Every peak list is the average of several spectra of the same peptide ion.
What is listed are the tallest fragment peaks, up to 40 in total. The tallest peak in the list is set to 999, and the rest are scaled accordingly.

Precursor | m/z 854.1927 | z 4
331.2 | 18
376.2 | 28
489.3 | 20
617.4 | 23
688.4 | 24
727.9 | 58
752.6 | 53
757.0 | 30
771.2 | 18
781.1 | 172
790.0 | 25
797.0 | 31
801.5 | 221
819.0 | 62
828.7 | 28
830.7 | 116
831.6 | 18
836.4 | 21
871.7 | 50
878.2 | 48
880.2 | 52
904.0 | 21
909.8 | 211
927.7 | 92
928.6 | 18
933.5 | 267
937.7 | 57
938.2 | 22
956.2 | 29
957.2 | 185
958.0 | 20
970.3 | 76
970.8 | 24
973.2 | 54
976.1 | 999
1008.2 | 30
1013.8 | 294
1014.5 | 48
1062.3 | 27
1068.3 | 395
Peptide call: VLYLGAANGTSVSHVADVVGPEGLVYAVEFSHR (near certain, 99%)
Modified residues: none | Formula: C154H237N41O47 | Share of listed intensity explained: 79% | From protein: rRNA 2'-O-methyltransferase fibrillarin (fib1, P35551) | Protein positions: 151-183 | Order not fixed by the main ion series: V1-L2, N8-V15, P21-R33
What each peak is: 376.2 = b3; 489.3 = b4; 617.4 = b6; 688.4 = b7; 752.6 = y13^2; 781.1 = y14^2; 828.7 = b17^2; 830.7 = y15^2; 878.2 = b18^2; 880.2 = y16^2; 909.8 = y26^3; 927.7 = b19^2; 933.5 = y27^3; 937.7 = y17^2; 956.2 = b20^2; 957.2 = y28^3; 973.2 = y18^2; 976.1 = y29^3; 1013.8 = y30^3 or y19-18^2; 1068.3 = y31^3

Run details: The sample comes from Schizosaccharomyces pombe. Fragmentation by CID. Fragment masses are of low resolution, good to about 0.5 m/z.